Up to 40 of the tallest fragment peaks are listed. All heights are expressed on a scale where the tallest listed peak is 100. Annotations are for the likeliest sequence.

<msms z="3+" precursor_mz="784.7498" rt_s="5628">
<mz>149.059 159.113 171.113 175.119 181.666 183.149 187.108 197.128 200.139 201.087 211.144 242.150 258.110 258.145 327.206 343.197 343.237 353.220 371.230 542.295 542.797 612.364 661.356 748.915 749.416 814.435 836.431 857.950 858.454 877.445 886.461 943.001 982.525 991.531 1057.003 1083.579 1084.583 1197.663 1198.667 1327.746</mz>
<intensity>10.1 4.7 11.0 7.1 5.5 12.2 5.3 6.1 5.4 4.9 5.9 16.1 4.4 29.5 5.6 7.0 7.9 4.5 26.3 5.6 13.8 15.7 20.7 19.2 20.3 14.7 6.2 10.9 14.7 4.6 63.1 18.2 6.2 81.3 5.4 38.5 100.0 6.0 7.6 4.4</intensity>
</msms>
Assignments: 175.119 [y1 +R], 612.364 [y11++], 748.915 [y14++ +GTD], 814.435 [y15++ +M], 857.950 [y16++ +S], 886.461 [y17++ +G], 943.001 [y18++ +I], 991.531 [y19++ +P], 171.113 [b2 +LG], 242.150 [b3 +A], 982.525 [y19-H2O++], 183.149 [internal PI-CO], 197.128 [internal PV], 201.087 [internal AE], 211.144 [internal PI], 258.110 [internal GAE], 258.145 [internal IGS], 371.230 [internal AVLS], 749.416 [y14++ 13C], 858.454 [y16++ 13C]
Candidates, best first:
  LGAEPIGSMGTDTPVAVLSQRPR (prob. 0.90)
Modifications: none
Calculated mass: 2351.2267 Da
Matched intensity: 59%
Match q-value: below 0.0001
Protein match: Glutamate synthase [NADPH] large chain (gltB, P96218)
Position in protein: 487-509
Measured neutral mass: 2351.228 Da
Order not shown by the fragments: L1-G2, G10-D12, T13-P22

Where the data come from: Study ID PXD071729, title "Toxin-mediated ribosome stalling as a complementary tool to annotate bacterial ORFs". Species of origin: Mycobacterium tuberculosis H37Rv. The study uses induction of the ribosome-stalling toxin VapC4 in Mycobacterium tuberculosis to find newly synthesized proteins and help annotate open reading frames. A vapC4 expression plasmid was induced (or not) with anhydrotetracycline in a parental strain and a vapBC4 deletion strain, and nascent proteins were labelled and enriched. Enzyme used for proteolysis: trypsin. Instrument of acquisition: Orbitrap Eclipse.